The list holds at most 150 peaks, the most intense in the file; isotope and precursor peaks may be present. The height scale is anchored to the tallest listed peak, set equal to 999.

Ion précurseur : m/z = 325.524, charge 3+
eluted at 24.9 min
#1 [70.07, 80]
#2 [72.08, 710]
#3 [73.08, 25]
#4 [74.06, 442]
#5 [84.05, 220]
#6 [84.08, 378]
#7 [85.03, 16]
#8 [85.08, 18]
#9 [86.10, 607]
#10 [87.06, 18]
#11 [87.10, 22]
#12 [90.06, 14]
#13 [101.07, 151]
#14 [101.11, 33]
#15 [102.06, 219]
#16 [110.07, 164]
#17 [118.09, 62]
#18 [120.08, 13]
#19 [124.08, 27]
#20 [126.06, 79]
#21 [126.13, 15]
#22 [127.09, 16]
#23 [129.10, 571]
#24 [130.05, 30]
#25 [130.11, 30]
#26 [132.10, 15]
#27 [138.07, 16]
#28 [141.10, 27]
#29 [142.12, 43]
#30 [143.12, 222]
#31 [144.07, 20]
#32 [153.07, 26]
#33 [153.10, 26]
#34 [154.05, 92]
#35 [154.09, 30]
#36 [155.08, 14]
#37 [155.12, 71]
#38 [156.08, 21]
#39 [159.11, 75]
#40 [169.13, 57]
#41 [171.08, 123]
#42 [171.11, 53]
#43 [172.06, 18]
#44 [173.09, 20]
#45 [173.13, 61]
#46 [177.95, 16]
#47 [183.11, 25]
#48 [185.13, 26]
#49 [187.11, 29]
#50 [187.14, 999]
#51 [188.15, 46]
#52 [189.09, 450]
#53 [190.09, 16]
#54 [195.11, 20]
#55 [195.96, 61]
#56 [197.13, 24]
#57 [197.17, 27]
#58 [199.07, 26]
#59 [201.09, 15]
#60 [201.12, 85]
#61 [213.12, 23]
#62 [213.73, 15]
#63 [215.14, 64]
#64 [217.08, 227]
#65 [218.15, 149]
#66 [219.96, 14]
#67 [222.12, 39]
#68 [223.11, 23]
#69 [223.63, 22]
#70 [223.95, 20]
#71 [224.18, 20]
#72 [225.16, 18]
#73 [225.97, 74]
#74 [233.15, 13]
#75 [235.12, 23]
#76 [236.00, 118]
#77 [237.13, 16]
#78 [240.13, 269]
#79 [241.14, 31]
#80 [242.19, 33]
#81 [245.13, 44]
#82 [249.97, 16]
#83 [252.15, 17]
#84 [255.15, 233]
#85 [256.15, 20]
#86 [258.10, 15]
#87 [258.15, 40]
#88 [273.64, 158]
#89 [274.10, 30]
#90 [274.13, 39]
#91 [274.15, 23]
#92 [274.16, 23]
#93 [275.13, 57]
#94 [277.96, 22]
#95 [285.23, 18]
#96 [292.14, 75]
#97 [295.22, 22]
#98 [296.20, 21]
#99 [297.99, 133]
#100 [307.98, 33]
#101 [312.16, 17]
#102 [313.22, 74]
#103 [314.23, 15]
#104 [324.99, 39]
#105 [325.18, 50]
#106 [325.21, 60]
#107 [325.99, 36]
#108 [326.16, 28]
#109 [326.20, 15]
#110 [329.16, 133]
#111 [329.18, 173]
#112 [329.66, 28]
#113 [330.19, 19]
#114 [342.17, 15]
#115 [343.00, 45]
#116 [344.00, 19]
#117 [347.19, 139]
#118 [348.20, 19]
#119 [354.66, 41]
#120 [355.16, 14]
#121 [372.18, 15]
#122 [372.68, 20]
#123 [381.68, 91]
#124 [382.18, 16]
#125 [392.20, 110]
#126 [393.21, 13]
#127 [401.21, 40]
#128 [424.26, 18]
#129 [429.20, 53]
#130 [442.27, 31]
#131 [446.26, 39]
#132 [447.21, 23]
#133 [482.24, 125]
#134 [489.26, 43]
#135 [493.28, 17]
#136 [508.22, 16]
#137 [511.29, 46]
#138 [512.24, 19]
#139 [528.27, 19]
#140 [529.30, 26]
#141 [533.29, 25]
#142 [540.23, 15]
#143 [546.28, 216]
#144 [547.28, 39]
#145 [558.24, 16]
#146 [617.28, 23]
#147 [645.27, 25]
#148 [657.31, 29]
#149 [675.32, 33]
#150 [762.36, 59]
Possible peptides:
1. KLAESVEKA 99%
Modified residues: none; Elemental formula: C42H75N11O15; Matched intensity: 30%; Protein match: FACT complex subunit SPT16 (SUPT16H, Q9Y5B9); Species: Homo sapiens; Observed mass: 973.550 Da; Order taken from the database: K1-L2
Assignments:
  72.08 immonium V
  73.08 immonium V iso1
  84.05 immonium E-H2O
  84.08 immonium K-NH3
  85.08 immonium K-NH3 iso1
  86.10 immonium L/I
  87.10 immonium L/I iso1
  90.06 y1
  101.11 a1
  102.06 immonium E
  201.12 y2-NH3
  213.12 b4-NH3++
  218.15 y2
  223.63 y4++
  224.18 b2-H2O
  225.16 b2-NH3
  242.19 b2
  258.15 y5-H2O++
  285.23 a3
  295.22 b3-H2O
  296.20 b3-NH3
  313.22 b3
  314.23 b3 iso1
  329.18 y3-H2O
  330.19 y3-H2O iso1
  347.19 y3
  348.20 y3 iso1
  401.21 int. LAES
  424.26 b4-H2O
  442.27 b4
  446.26 y4
  511.29 b5-H2O
  529.30 b5
  533.29 y5
Probable co-eluting peptide: TLSEGPHHV, 3+, precursor 326.17. Ions: y1 118.09, b2 215.14, y2 255.15, y3 392.20, y4 489.26, y5 546.28, y6 675.32, y7 762.36

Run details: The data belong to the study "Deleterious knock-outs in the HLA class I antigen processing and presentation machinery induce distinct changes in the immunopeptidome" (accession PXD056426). Species: Homo sapiens. The sample: strain: HAP1; material: cultured cells; extract: HLA class I immunopeptides (W6/32 immunoprecipitation). Protease treatment was omitted before the peptides were measured. The peptide ions were fragmented by HCD; the mass spectrometer was Q Exactive HF.